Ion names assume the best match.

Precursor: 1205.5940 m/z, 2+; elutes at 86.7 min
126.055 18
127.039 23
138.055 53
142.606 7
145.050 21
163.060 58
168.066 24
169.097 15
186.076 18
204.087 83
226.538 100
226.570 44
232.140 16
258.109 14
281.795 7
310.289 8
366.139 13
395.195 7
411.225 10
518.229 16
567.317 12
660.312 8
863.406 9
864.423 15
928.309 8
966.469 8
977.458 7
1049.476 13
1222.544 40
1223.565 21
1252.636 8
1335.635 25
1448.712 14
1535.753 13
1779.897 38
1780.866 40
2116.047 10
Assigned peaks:
* 232.140 = y2
* 977.458 = y9
* 1222.544 = y12
* 1335.635 = y13
* 1448.712 = y14
* 1535.753 = y15
* 1779.897 = y17
* 567.317 = b6-CH4SO
Possible identities:
#1 ILGEAM[Oxidation]PFSIIGSTEEVTTADGR (90%)
Modifications: oxidation on M6; Molecular formula: C103H168N26O38S; Calculated mass: 2409.1734 Da; Precursor mass error: +0.0 ppm; Share of listed intensity explained: 20%; Backbone bonds with an ion: 7 of 22; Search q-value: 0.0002; Source protein: Septin-type G domain-containing protein (FOMPIDRAFT_1170470, S8DQJ7); Precursor neutral mass: 2409.173 Da; Order not fixed by the main ion series: I1-M6, P7-F8, G12-T14, E15-D21, G22-R23

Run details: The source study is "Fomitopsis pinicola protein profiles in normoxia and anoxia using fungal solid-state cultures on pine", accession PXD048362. Species sampled: Fomitopsis pinicola. Digestion protease: trypsin. The instrument was Orbitrap Exploris 480.